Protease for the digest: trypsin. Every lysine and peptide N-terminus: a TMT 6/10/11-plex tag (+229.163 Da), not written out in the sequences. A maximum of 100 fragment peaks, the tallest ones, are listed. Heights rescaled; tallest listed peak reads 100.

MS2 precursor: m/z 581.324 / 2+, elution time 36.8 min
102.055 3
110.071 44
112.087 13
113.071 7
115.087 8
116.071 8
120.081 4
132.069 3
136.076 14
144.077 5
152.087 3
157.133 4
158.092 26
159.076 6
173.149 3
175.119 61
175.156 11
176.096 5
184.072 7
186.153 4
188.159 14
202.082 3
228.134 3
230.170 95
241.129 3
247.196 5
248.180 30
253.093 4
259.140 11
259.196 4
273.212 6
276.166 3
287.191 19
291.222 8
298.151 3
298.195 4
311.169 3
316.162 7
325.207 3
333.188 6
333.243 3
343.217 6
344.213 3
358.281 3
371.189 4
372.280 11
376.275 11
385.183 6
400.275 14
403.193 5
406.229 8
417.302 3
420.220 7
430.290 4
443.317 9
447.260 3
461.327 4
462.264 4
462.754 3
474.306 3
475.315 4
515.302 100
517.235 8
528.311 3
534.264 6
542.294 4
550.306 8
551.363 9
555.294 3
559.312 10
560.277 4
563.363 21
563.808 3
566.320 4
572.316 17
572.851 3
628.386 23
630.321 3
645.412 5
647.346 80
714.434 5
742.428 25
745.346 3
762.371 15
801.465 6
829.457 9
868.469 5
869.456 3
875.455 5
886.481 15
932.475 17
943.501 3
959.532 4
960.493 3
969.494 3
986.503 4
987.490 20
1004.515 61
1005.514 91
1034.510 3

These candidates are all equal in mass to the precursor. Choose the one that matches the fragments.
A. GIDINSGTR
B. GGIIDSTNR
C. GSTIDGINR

Candidate A, GIDINSGTR. Matched b and y ions stand at 15 for A, 4 for B and 3 for C.

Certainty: 0.99
Marked peaks: 175.119 is y(1), 276.166 is y(2), 333.188 is y(3), 420.220 is y(4), 534.264 is y(5), 647.346 is y(6), 762.371 is y(7), 875.455 is y(8), 287.191 is b(1), 400.275 is b(2), 515.302 is b(3), 628.386 is b(4), 742.428 is b(5), 829.457 is b(6), 886.481 is b(7), 158.092 is y(1)-NH3, 259.140 is y(2)-NH3, 316.162 is y(3)-NH3, 403.193 is y(4)-NH3, 517.235 is y(5)-NH3, 630.321 is y(6)-NH3, 745.346 is y(7)-NH3, 868.469 is b(7)-H2O, 869.456 is b(7)-NH3, 259.196 is a(1), 372.280 is a(2), 714.434 is a(5), 801.465 is a(6), 572.316 is p-H2O 2+, 159.076 is int. GT, 184.072 is int. NS-H2O, 202.082 is int. NS, 228.134 is int. IN, 112.087 is immonium R-NH3, 230.170 is tag ion